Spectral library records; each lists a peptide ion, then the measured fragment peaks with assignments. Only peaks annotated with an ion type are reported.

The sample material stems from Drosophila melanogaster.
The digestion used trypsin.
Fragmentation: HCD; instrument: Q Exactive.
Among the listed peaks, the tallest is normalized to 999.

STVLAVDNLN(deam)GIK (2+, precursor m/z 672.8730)
129.10 115 (y1-H2O)
130.09 87 (y1-NH3)
143.12 54 (int AV-CO)
147.11 177 (y1)
157.13 54 (int LA-CO)
161.09 99 (a2)
171.08 278 (b2-H2O)
171.11 35 (int AV)
173.13 62 (int TV-CO)
185.13 100 (int LA)
185.16 165 (int VL-CO)
189.09 263 (b2)
201.12 54 (int TV)
213.16 158 (int VL)
230.08 54 (int DN)
260.20 38 (y2)
270.14 999 (b3-H2O)
284.20 94 (int VLA)
286.14 35 (int AVD)
288.16 362 (b3)
317.22 355 (y3)
329.15 52 (int VDN)
343.16 42 (int DNL)
383.23 46 (b4-H2O)
400.18 39 (int AVDN)
401.24 100 (b4)
414.24 59 (y4-H2O)
432.25 559 (y4)
454.27 57 (b5-H2O)
472.28 46 (b5)
545.33 101 (y5)
642.35 32 (y6-NH3)
659.37 161 (y6)
757.38 37 (y7-NH3)
774.40 340 (y7)
855.46 36 (y8-H2O)
873.47 422 (y8)
926.49 48 (y9-H2O)
944.50 564 (y9)
1039.58 39 (y10-H2O)
1057.59 265 (y10)
1156.67 41 (y11)
Reliability: very strong, 99%